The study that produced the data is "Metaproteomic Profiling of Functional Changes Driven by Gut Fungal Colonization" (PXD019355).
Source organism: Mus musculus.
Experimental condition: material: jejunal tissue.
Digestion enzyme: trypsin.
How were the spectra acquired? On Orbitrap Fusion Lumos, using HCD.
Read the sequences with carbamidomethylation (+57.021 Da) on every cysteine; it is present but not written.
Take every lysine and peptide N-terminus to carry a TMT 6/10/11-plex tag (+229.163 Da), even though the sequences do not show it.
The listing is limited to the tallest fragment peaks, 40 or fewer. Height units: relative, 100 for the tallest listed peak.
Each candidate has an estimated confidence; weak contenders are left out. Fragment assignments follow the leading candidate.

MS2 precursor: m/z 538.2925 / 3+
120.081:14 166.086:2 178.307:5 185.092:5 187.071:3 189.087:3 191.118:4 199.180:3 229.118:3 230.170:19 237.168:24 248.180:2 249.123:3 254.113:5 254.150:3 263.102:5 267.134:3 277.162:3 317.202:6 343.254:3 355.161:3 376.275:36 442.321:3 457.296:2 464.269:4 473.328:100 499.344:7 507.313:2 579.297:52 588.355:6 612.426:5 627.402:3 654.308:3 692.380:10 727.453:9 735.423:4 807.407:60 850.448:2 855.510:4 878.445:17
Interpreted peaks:
m/z 376.275: y1+
m/z 473.328: y2+
m/z 237.168: y2++
m/z 588.355: y3+
m/z 735.423: y4+
m/z 317.202: b1+
m/z 464.269: b2+
m/z 579.297: b3+
m/z 692.380: b4+
m/z 807.407: b5+
m/z 878.445: b6+
m/z 850.448: a6+
m/z 187.071: DA internal
m/z 229.118: DI internal
m/z 263.102: FD internal
m/z 120.081: F immonium
m/z 230.170: intact tag
Peptide call: SFDIDAFDPK - 99%
Formula: C69[13C]8H115N13[15N]2O22
Precursor error: +0.4 ppm
Matched intensity: 81%
Measured neutral mass: 1611.856 Da
Peptide ends: one end was not made by the enzyme